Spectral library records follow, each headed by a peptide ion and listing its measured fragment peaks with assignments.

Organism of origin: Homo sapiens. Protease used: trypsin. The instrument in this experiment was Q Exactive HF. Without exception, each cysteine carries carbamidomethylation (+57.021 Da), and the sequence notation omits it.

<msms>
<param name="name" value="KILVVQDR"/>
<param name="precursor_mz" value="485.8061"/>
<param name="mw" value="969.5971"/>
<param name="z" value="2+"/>
<peak_mz>101.107 103.075 110.071 115.087 116.071 120.081 126.092 127.087 129.102 130.086 132.259 133.043 136.076 143.082 147.113 156.486 158.093 159.092 173.129 175.119 183.149 183.441 185.164 197.165 201.124 208.632 224.176 228.133 240.135 242.185 257.198 275.078 283.139 333.187 359.167 401.174 418.200 420.220 472.253 473.250 517.271 605.343 616.341 618.300 635.315 643.289 706.352 720.370 729.426 842.510 883.420 997.419</peak_mz>
<rel_int>0.022 0.018 0.077 0.129 0.080 0.066 0.033 0.026 1.000 0.060 0.015 0.100 0.242 0.032 0.086 0.016 0.027 0.021 0.020 0.303 0.023 0.017 0.063 0.154 0.026 0.017 0.023 0.017 0.017 0.026 0.016 0.020 0.018 0.017 0.107 0.030 0.021 0.022 0.112 0.026 0.106 0.019 0.198 0.022 0.036 0.017 0.027 0.025 0.697 0.195 0.022 0.019</rel_int>
<ann>"a1" "" "" "" "" "" "" "" "" "" "" "" "" "" "" "" "y1-17" "" "" "y1" "" "" "" "" "" "" "b2-18" "" "" "b2" "" "" "" "" "" "y3-17" "y3" "" "" "" "y4" "" "y5" "" "" "" "" "" "y6" "y7" "" ""</ann>
</msms>
Conf.: secure, 99%